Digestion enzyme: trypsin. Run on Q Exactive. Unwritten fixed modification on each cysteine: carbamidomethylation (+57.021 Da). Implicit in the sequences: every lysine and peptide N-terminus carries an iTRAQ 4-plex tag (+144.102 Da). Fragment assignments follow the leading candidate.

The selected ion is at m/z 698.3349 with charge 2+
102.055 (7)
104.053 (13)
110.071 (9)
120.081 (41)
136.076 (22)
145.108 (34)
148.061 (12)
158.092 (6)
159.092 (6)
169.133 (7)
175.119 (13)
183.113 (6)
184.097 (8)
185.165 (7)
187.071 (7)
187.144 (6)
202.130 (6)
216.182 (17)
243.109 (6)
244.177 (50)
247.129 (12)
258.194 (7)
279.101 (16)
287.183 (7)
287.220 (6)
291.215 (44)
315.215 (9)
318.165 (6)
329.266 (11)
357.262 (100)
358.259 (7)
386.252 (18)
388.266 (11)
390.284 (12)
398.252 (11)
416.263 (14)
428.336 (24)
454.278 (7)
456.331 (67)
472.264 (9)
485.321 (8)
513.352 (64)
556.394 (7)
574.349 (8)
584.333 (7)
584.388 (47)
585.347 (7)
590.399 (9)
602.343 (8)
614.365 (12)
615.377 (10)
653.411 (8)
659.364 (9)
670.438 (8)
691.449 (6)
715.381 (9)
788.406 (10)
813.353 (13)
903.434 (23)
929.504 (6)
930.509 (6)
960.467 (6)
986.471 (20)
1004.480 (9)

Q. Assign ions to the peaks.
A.
102.055  immonium E
104.053  immonium M
145.108  tag ion
148.061  y1
159.092  immonium W
202.130  b1
279.101  y2
287.220  a2
315.215  b2
388.266  a3
398.252  b3-H2O
416.263  b3
574.349  a4
584.333  b4-H2O
602.343  b4
659.364  b5
788.406  b6
903.434  b7
986.471  b8-H2O
1004.480  b8

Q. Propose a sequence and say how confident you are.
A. GITWGEDTLME [0.99]

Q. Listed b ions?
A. b1, b2, b3, b4, b5, b6, b7 and b8.